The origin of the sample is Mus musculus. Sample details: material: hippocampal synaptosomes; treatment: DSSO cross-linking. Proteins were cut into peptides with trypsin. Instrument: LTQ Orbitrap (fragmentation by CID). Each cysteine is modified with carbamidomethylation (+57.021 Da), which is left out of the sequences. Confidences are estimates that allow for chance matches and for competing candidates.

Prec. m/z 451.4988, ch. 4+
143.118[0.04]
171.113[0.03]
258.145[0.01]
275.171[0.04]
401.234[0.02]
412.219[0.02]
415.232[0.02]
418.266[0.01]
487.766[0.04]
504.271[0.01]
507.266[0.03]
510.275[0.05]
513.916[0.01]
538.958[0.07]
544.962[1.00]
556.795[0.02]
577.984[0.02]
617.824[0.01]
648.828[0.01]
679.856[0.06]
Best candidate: AVLREPYTVRVEDQK
Assignment confidence: 0.90
Chemical formula: C79H131N23O25
Calculated monoisotopic mass: 1801.9686 Da
Matched intensity: 86%
Source protein: Cell adhesion molecule DSCAM (Dscam, Q9ERC8)
Position in protein: 120-134
Taxon: Mus musculus
Neutral mass: 1801.966 Da
Order taken from the database: R4-E5, P6-Y7, T8-D13, Q14-K15
Peak assignments: {"a_2": 143.118, "b_2": 171.113, "y_2-NH3": 258.145, "y_2": 275.171, "y_10^3": 412.219, "b_7^2": 415.232, "y_8^2": 487.766, "y_12^3": 507.266, "b_13^3": 510.275, "y_13^3": 544.962, "y_14^3": 577.984, "y_10^2": 617.824}